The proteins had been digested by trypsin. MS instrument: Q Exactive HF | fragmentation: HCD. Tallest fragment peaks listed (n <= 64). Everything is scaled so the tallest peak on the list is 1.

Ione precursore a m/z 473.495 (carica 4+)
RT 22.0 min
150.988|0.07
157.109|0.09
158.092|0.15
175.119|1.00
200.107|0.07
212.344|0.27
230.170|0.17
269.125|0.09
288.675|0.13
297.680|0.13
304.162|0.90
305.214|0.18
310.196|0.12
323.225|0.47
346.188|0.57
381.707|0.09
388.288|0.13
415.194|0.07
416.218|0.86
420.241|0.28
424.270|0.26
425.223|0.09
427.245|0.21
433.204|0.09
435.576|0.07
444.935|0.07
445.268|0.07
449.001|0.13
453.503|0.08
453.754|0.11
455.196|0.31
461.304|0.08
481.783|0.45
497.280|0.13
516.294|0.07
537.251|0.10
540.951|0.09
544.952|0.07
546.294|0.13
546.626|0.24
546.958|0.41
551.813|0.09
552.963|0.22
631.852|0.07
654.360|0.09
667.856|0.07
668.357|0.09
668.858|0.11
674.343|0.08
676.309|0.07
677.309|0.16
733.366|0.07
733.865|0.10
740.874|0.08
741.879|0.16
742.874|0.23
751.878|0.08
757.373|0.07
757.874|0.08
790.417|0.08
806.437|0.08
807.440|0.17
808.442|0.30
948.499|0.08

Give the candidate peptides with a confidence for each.
[TMTpro]-DRDAS[Phospho]PK[TMTpro]EER
How sure: very strong, 99%

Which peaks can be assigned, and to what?
157.109,y1-H2O
158.092,y1-NH3
175.119,y1
288.675,b2^2
304.162,y2
305.214,tag ion
346.188,b3^2
381.707,b4^2
415.194,y3-H2O
416.218,b5-H3PO4^2
420.241,b1
433.204,y3
449.001,parent-H3PO4^4
481.783,y5^2
516.294,y6-H3PO4^2
551.813,y7-H3PO4^2
674.343,b3-NH3

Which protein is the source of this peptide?
Probable ATP-dependent RNA helicase DDX23 (Ddx23, D3Z0M9), residues 10 to 19.

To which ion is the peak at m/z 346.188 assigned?
mz=346.188; ion=b3^2; description=the first 3 residues (DRD), charge 2+

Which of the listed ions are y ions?
y1, y2, y3 and y5.

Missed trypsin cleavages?
2 altogether: after R2 and K7.